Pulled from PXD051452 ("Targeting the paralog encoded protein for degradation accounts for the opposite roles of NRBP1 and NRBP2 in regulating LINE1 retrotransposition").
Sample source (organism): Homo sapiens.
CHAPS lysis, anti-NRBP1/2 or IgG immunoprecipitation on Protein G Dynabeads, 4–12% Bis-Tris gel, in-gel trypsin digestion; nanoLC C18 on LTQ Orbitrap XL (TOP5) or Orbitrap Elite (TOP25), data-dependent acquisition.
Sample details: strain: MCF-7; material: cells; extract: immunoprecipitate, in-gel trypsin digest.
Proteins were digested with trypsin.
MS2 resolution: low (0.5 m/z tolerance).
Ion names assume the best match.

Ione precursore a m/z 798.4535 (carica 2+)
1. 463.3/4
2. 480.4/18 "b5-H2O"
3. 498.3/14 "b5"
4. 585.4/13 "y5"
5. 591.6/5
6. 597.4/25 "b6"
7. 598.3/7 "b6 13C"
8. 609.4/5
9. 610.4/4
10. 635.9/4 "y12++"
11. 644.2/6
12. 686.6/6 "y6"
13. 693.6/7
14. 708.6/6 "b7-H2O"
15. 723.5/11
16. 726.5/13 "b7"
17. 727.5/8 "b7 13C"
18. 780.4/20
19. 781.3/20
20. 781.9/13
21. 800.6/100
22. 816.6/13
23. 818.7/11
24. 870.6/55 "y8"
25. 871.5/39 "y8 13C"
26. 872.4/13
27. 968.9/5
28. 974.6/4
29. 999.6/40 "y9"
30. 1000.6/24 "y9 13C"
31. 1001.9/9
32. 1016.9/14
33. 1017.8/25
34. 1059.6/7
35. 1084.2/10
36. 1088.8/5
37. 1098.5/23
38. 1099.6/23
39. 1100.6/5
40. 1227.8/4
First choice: [Acetyl]-GIITAVEPSTPTVLR
ID confidence: unlikely, 35%
Alternative assignments: anything else - likely, 65%
Neutral mass: 1594.892 Da